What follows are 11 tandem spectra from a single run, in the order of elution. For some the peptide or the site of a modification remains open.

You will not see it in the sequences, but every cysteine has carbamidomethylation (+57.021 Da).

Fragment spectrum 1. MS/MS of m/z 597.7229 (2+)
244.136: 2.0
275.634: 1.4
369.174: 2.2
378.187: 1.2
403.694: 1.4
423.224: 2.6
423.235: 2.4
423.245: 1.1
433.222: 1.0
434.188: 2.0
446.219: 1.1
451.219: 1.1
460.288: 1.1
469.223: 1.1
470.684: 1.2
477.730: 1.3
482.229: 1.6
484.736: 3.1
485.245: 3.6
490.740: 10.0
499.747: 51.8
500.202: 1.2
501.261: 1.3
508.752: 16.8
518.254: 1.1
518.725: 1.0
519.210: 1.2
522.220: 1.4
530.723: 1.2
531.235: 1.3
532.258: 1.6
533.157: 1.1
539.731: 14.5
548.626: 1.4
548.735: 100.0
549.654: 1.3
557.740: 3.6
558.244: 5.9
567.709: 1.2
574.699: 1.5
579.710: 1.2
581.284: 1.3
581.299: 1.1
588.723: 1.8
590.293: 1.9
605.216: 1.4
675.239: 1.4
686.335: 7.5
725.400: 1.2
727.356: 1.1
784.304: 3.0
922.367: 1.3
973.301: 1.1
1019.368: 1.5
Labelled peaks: b2 244.136; y3 423.235; y8-H3PO4^2 470.684; p-H3PO4^2 548.735; p-H2O^2 588.723; b5 605.216; y6-H3PO4 686.335; y6 784.304; b8-H3PO4 922.367
Top hit: RSS[+79.9663]HGS[+79.9663]FTR 0.60; or RS[+79.9663]SHGS[+79.9663]FTR 0.30

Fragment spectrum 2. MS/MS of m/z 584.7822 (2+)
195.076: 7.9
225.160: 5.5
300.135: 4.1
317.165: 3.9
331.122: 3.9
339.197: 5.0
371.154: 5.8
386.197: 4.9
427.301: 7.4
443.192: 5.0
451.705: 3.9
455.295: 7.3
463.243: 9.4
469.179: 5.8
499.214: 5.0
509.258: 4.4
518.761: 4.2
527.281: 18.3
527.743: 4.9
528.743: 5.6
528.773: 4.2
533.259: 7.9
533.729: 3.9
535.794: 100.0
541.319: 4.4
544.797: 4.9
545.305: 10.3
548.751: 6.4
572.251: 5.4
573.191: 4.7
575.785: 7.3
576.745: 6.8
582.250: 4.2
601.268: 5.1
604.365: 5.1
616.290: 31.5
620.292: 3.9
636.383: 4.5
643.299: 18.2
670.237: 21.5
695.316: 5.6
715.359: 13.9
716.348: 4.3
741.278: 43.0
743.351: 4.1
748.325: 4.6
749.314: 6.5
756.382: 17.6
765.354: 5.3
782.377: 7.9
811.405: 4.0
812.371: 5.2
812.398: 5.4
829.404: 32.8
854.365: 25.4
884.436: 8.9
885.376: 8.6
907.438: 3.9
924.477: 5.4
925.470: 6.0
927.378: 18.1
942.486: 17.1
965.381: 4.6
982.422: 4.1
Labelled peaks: b2-NH3 225.160; b3-NH3 339.197; y3-H2O 386.197; a4 427.301; b4 455.295; y4 533.259; p-H3PO4^2 535.794; p-H2O^2 575.785; y5-H3PO4 616.290; y6-H3PO4 715.359; b6-NH3 748.325; b6 765.354; y7-H3PO4 829.404; b8-H3PO4 924.477; y7 927.378; y8-H3PO4 942.486
Top hit: KLNVT[+79.9663]EQEK 0.99

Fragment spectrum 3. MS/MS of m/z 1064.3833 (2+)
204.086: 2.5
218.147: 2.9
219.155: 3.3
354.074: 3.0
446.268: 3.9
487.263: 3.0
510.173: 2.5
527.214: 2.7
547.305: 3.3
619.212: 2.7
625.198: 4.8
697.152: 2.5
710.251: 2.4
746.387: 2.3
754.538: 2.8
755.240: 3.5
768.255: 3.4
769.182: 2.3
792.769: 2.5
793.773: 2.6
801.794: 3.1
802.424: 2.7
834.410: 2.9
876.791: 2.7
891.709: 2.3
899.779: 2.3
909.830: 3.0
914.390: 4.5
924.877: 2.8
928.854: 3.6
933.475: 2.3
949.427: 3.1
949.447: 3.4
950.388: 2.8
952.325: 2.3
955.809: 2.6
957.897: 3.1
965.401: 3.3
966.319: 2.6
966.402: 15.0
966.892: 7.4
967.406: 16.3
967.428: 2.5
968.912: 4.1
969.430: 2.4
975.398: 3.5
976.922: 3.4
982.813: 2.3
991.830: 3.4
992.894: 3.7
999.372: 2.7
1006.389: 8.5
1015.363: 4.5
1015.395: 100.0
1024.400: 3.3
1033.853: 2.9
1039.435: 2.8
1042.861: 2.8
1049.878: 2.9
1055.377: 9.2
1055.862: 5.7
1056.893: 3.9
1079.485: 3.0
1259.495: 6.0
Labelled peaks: y2 218.147; y4 446.268; b4 510.173; b5-H3PO4 527.214; y5 547.305; b5 625.198; b14-H3PO4^2 792.769; y8 834.410; y9 949.447; b16^2 955.809; b17-NH3^2 982.813; p-H3PO4^2 1015.395; p-H2O^2 1055.377; p-NH3^2 1055.862; y11 1259.495
Top hit: GRES[+79.9663]DEDT[+79.9663]EDASETDLAK 0.60; or GRES[+79.9663]DEDTEDAS[+79.9663]ETDLAK 0.25

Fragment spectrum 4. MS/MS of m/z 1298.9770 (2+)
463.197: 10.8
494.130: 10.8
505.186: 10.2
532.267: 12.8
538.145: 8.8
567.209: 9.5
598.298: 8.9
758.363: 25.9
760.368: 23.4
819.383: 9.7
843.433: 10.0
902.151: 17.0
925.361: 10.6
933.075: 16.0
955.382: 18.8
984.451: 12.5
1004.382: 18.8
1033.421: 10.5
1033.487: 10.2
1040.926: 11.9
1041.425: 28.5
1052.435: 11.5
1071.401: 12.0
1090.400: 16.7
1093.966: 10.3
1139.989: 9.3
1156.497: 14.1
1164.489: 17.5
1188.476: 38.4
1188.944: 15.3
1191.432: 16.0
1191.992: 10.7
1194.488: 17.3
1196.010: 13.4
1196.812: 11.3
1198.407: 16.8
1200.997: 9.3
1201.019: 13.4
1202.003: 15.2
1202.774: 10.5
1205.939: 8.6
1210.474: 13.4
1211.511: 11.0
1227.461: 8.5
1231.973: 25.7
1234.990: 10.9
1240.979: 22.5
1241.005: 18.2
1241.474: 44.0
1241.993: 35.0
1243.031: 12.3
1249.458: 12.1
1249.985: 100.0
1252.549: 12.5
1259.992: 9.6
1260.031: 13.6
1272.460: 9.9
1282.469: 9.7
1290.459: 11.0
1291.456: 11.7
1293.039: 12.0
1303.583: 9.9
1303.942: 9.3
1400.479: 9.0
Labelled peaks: y4 532.267; y6 758.363; y7 925.361; y16-H3PO4^2 955.382; y16^2 1004.382; y18-H3PO4^2 1040.926; y18-H3PO4^2 isotope 1041.425; p-H3PO4^2 1249.985; p-NH3^2 1290.459
Top hit: SESDGNPTTEDES[+79.9663]SRS[+79.9663]PEDLER 0.25; or SESDGNPTTEDESS[+79.9663]RS[+79.9663]PEDLER 0.15; or SESDGNPTT[+79.9663]EDESSRS[+79.9663]PEDLER 0.10; or SESDGNPT[+79.9663]TEDESSRS[+79.9663]PEDLER 0.05

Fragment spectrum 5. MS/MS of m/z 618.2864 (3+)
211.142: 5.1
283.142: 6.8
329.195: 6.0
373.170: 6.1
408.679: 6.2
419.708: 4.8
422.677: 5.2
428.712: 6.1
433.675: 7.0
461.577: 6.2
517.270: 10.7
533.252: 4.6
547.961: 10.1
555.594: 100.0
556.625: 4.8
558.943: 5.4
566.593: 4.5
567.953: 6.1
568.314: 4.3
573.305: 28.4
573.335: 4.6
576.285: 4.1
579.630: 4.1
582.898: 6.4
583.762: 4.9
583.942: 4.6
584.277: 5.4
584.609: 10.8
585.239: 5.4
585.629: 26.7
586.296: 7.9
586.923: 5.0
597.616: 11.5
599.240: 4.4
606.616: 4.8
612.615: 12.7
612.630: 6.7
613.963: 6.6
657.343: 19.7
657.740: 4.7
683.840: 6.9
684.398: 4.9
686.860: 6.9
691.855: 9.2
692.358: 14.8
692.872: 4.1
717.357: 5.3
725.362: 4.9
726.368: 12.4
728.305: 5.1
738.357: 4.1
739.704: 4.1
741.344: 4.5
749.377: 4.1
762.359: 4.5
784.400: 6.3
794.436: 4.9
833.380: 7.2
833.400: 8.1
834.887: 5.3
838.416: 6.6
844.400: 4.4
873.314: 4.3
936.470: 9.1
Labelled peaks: b4 373.170; y7^2 419.708; y15^3 555.594; y5 573.305; y16^3 584.609; p-H3PO4^3 585.629; p-NH3^3 612.615; y12^2 657.343; y13-H3PO4^2 691.855; y13-H3PO4^2 isotope 692.358; y7 838.416
Top hit: TSPSS[+79.9663]PAPLPHQEATPR 0.80; or TS[+79.9663]PSSPAPLPHQEATPR 0.05

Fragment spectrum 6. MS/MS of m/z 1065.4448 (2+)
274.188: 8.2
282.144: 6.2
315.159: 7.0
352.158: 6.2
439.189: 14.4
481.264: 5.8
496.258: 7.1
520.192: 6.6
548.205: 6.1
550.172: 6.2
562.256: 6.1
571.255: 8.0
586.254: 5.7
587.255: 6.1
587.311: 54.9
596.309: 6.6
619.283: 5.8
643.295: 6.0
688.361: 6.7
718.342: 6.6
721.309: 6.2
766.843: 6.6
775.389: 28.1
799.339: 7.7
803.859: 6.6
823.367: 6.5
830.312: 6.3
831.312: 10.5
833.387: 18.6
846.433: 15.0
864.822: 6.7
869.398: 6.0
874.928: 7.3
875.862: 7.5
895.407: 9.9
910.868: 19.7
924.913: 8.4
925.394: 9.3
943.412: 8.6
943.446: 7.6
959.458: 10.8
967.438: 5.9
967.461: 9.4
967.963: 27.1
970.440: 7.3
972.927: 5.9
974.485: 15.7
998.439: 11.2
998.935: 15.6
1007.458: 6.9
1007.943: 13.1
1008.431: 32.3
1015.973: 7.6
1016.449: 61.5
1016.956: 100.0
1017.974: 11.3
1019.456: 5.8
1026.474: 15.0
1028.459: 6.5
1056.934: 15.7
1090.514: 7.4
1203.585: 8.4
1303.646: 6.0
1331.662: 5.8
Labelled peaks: y2 274.188; b6-H3PO4 586.254; y5 587.311; y6 688.361; y7 775.389; b8-H3PO4 830.312; y8 846.433; b9-H3PO4 943.412; y9 974.485; y18-H2O^2 998.935; y18^2 1007.943; p-H3PO4^2 1016.449; p-H3PO4^2 isotope 1016.956; p-NH3^2 1056.934; y12 1331.662
Top hit: DGSKS[+79.9663]EDELDQASTPTDVR 0.75; or DGS[+79.9663]KSEDELDQASTPTDVR 0.25

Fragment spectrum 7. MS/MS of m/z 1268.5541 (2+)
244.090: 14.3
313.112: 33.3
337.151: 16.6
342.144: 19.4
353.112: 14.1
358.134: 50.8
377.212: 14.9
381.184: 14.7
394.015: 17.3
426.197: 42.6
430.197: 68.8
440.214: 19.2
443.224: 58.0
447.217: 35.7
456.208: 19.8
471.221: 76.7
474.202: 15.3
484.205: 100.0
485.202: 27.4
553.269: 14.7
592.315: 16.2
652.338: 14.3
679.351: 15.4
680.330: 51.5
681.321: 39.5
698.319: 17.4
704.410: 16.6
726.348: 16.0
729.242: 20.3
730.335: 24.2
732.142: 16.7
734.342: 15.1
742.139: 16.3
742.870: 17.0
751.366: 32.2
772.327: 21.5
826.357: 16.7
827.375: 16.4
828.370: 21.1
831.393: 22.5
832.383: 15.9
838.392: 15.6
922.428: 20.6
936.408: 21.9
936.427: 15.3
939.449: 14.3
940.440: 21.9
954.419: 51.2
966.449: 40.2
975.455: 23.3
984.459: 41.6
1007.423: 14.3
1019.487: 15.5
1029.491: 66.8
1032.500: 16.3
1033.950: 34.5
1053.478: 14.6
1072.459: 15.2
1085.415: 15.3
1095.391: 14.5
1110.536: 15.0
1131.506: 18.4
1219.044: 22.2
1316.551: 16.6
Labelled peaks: b3 244.090; b4 358.134; y4-NH3 430.197; DNIP internal 440.214; a5 443.224; y4 447.217; b5 471.221; PEEQ internal 484.205; y6 729.242; y7-H3PO4 730.335; y15-H3PO4^2 742.870; b8 826.357; y8-H3PO4 831.393; b9-H2O 936.408; b9 954.419; y19-H3PO4^2 984.459; y10-H3PO4 1029.491
Top hit: AGDNIPEEQPVASTPTTVS[+79.9663]DGENK 0.90

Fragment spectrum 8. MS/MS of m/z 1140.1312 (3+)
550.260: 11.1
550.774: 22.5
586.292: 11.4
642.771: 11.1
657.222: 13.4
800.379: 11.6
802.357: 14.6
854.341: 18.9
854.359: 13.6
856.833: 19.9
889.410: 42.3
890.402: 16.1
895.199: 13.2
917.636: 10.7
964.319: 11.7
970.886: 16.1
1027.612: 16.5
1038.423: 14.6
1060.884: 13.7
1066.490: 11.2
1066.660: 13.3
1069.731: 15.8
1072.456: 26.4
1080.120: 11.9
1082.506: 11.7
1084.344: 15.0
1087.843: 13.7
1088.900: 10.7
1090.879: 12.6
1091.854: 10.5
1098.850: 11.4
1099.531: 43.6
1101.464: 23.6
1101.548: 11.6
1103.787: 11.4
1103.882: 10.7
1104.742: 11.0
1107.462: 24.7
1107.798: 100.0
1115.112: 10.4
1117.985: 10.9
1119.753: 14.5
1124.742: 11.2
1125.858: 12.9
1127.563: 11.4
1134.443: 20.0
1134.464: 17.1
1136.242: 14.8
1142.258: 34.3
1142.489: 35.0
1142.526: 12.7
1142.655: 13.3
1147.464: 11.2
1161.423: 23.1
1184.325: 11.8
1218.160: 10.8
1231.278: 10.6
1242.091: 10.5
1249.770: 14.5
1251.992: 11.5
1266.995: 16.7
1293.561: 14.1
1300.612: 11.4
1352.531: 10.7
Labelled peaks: y5 586.292; y7 802.357; y8 889.410; y10-NH3 1082.506; y10 1099.531; p-H3PO4^3 1107.462; p-NH3^3 1134.464; y13 1300.612; b25^2 1352.531
Top hit: ESES[+79.9663]ALMEDRDESEVSDEGGSPISSEGQEPR 0.25; or ESESALMEDRDESEVS[+79.9663]DEGGSPISSEGQEPR 0.15; or ES[+79.9663]ESALMEDRDESEVSDEGGSPISSEGQEPR 0.10; or ESESALMEDRDES[+79.9663]EVSDEGGSPISSEGQEPR 0.10

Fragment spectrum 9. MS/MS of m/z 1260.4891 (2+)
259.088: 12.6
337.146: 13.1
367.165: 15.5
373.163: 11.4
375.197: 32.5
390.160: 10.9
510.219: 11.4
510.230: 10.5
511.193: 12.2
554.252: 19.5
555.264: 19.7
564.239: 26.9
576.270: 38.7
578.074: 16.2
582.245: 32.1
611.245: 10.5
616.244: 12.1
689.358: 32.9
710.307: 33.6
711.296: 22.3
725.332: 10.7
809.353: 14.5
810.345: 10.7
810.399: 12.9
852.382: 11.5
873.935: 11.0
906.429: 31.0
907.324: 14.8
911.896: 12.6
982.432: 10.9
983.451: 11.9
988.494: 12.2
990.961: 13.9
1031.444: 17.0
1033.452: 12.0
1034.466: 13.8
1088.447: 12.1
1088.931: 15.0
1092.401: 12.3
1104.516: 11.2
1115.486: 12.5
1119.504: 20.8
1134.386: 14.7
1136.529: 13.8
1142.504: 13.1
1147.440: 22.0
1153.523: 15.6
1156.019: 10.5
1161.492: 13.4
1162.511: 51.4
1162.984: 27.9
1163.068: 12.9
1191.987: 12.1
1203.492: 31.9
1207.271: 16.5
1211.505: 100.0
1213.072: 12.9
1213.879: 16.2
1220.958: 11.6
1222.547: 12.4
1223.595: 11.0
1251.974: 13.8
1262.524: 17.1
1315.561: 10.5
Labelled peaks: y3 375.197; a5 554.252; b5-H2O 564.239; y5 576.270; b5 582.245; y6 689.358; b6 710.307; b15-H2O^2 907.324; y9 1034.466; y18^2 1088.931; p-H3PO4^2 1211.505; p-NH3^2 1251.974
Top hit: DLDTHQVS[+79.9663]DDLS[+79.9663]ETDISNEAR 0.85

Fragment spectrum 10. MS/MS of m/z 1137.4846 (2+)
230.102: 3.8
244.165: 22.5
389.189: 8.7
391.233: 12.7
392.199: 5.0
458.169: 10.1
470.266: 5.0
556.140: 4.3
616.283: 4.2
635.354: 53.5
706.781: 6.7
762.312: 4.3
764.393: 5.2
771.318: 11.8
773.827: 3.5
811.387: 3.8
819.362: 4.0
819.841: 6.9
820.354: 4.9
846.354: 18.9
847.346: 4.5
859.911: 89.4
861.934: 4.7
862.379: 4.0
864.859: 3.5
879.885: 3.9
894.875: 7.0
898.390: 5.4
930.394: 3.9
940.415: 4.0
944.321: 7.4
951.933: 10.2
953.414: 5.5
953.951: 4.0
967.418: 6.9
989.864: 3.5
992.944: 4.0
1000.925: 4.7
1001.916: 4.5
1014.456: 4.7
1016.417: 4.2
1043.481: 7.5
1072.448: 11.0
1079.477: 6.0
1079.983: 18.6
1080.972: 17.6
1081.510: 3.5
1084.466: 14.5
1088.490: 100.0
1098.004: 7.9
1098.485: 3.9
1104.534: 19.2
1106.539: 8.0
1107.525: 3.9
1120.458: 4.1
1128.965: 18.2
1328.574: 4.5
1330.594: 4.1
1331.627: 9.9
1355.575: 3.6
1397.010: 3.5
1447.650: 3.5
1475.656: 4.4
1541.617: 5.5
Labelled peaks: y2 244.165; y3 391.233; PFF internal 392.199; b4-H3PO4 458.169; y5 635.354; y6 764.393; b15-H3PO4^2 771.318; y15^2 811.387; b16-H3PO4^2 819.841; b8-H3PO4 846.354; y16^2 859.911; y18-H3PO4^2 951.933; y18^2 1000.925; b10-H3PO4 1072.448; p-H3PO4^2 1088.490; y10 1104.534; p-NH3^2 1128.965; b13-H3PO4 1355.575; b15-H3PO4 1541.617
Top hit: CLS[+79.9663]DPGPHPEPGEGEPFFPK 0.99

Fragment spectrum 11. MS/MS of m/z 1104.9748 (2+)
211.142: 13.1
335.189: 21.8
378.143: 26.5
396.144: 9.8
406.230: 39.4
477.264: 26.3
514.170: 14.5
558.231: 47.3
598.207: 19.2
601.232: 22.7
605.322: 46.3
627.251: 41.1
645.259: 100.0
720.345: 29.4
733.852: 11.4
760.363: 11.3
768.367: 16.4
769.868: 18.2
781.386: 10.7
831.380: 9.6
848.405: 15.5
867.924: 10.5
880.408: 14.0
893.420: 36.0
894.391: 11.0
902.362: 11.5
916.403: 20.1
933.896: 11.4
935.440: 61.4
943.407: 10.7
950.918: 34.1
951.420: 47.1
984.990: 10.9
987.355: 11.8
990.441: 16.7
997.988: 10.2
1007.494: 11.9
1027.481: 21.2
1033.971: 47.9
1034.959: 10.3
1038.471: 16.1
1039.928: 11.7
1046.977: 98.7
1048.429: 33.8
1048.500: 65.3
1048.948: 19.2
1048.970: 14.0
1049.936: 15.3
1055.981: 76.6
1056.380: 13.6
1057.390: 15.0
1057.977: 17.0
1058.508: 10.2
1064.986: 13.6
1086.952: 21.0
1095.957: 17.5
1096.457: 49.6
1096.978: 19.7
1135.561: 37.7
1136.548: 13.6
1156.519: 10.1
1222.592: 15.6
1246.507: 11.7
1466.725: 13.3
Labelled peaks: b2 211.142; y3 335.189; b3 378.143; y4 406.230; y5 477.264; b5-H2O 558.231; y6 605.322; b6-H3PO4 645.259; y7 720.345; y14^2 733.852; y15-H3PO4^2 768.367; y8-NH3 831.380; y8 848.405; y17^2 916.403; y9 935.440; y18-H3PO4^2 950.918; y18-H3PO4^2 isotope 951.420; b8 987.355; y19-NH3^2 1039.928; y19^2 1048.429; y10 1048.500; p-H3PO4^2 1055.981; b9-H2O 1056.380; b9-H2O isotope 1057.390; p-H2O^2 1095.957; p-NH3^2 1096.457; y11 1135.561; y12 1222.592; y14 1466.725
Top hit: LPS[+79.9663]PTS[+79.9663]PFSSLSQDQAATSK 0.90; or LPS[+79.9663]PT[+79.9663]SPFSSLSQDQAATSK 0.05

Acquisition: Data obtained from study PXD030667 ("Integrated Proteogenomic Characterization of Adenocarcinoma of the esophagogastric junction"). This one is from Homo sapiens. The sample was digested using trypsin. Spectra from autoflex.